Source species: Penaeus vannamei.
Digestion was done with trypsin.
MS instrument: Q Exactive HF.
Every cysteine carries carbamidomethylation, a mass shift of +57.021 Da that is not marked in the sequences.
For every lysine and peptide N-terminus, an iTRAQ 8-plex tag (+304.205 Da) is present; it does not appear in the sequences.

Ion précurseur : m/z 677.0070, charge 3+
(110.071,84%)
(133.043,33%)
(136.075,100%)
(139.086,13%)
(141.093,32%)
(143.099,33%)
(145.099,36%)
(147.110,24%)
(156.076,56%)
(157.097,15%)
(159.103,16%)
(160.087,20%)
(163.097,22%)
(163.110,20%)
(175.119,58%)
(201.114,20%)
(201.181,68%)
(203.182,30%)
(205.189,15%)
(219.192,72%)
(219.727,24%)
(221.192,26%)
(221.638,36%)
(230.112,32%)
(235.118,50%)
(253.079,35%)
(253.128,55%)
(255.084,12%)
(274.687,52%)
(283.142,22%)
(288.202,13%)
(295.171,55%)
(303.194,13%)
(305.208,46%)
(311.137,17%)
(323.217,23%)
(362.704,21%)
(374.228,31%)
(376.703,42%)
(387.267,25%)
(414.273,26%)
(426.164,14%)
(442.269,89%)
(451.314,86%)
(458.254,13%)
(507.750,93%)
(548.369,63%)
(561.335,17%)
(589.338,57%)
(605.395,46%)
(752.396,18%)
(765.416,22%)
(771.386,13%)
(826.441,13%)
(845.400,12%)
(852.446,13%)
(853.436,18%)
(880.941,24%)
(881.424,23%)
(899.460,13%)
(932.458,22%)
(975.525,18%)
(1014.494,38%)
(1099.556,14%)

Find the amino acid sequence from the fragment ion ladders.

The uncharged mass of the precursor at m/z 677.0070 (3+) is 2027.999 Da.

Series: y; read from: C-terminus; start: water plus a proton (19.018):
y1 451.314: +432.296 = K(+304.21)
y2 548.369: +97.055 = P
y3 605.395: +57.026 = G
y4 765.416: +160.021 = C(+57.02)
y5 852.446: +87.030 = S
Going from the last y ion to the whole peptide (MH+): 1176.56 = a gap, not read here

b series, N-terminal end first, starting from the mass of a proton (1.007):
b1 442.269: +441.262 = H with the terminal +304.21
b2 589.338: +147.069 = F
b3 752.396: +163.058 = Y
b4 899.460: +147.064 = F
b5 1014.494: +115.034 = D

Across the two ladders, b 1014.494 to the complement of y 852.446: 163.07 = Y

The sequence assigned to this spectrum is HFYFDYSCGPK, and its computed mass is 2028.002 Da.

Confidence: confident
Ions assigned: 110.07 immonium H; 133.04 immonium C(cam); 136.08 immonium Y; 221.64 b1 2+; 274.69 y2 2+; 283.14 int(FY-CO); 295.17 b2 2+; 303.19 y3 2+; 305.21 intact tag; 311.14 int(FY); 376.70 b3 2+; 414.27 a1; 426.16 int(YFD); 442.27 b1; 451.31 y1; 507.75 b5 2+; 548.37 y2; 561.34 a2; 589.34 b2; 605.40 y3; 752.40 b3; 765.42 y4; 852.45 y5; 899.46 b4; 1014.49 b5